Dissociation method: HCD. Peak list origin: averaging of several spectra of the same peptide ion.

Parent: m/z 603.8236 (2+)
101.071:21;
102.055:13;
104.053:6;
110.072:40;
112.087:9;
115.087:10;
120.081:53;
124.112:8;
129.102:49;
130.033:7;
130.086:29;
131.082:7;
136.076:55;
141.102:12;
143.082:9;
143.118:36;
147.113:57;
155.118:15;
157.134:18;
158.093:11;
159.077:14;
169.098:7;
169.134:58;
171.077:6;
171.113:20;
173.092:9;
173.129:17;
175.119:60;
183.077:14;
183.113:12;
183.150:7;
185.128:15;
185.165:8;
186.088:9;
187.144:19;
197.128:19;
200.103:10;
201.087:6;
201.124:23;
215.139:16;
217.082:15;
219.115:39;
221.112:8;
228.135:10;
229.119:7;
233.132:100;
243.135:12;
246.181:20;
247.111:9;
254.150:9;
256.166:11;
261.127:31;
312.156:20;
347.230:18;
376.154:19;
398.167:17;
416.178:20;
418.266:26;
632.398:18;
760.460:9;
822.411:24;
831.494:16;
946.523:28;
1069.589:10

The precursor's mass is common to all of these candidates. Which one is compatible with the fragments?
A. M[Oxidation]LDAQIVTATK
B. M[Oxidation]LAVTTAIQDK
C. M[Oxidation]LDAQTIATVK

Answer: C (M[Oxidation]LDAQTIATVK). Matched fragment ions of the b and y series: 7 for A, 3 for B and 10 for C.

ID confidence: confident, 99%
Explained peaks:
Imm-Q	101.071
Imm-M	104.053
y1-H2O	129.102
y1-NH3	130.086
y1	147.113
b2-CH4SO	197.128
a2	233.132
y2	246.181
b2	261.127
b3-CH4SO	312.156
y3	347.230
b3	376.154
int. DAQT	416.178
y4	418.266
y6	632.398
y7	760.460
y8	831.494
y9	946.523